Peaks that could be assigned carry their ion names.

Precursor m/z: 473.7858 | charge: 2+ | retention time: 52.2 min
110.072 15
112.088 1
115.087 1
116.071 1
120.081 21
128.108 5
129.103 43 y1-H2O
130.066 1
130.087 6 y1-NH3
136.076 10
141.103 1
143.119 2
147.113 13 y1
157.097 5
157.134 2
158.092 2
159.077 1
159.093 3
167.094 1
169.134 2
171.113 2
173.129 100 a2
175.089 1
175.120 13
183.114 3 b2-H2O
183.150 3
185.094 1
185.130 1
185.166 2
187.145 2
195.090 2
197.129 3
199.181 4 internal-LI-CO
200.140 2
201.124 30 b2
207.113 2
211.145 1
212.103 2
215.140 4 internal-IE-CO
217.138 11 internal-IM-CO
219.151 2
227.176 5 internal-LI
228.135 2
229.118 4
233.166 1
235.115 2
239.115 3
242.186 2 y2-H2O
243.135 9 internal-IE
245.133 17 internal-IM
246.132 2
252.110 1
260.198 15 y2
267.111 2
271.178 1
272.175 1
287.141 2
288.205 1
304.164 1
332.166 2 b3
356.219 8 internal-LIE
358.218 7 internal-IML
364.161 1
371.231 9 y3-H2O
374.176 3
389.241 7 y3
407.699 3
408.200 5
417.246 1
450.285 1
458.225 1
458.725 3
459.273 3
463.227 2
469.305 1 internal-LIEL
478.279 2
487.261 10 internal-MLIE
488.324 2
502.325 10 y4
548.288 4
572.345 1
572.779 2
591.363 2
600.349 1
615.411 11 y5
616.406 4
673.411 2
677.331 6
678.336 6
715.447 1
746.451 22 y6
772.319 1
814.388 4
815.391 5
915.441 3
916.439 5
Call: SIMLIELK (uncertain, 50%); alternatively SIMLLELK (uncertain, 50%)
The I/L forms fit the peaks equally well.

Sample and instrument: Proteins were proteolysed with trypsin. Ion dissociation was performed by HCD.